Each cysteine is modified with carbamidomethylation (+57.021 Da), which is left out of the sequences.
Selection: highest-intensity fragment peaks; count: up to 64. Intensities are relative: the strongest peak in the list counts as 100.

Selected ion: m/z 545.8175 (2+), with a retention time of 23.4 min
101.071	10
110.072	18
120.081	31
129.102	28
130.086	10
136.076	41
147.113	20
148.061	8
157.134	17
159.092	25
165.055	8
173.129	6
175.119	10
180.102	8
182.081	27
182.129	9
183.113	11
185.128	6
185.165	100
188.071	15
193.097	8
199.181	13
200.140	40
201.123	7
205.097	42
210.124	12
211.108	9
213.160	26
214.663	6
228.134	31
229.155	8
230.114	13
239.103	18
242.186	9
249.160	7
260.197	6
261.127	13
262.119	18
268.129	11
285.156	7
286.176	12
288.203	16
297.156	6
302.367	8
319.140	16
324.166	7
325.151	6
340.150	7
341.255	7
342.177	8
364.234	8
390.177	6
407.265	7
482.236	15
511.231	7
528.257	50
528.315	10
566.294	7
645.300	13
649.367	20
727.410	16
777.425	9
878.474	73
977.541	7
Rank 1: LVTQNQFLK (very strong)
Elemental formula: C50H83N13O14
Explained intensity: 34%
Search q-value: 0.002
Residues the ladder does not order: N5-Q6
Ions assigned:
101.071  immonium Q
120.081  immonium F
129.102  y1-H2O
130.086  y1-NH3
147.113  y1
185.165  a2
213.160  b2
242.186  y2-H2O
260.197  y2
390.177  internal-NQF
407.265  y3
649.367  y5
777.425  y6
878.474  y7
977.541  y8

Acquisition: Species sampled: Legionella pneumophila. Protein cleavage by trypsin. The peptide ions were fragmented by HCD; the mass spectrometer was Q Exactive.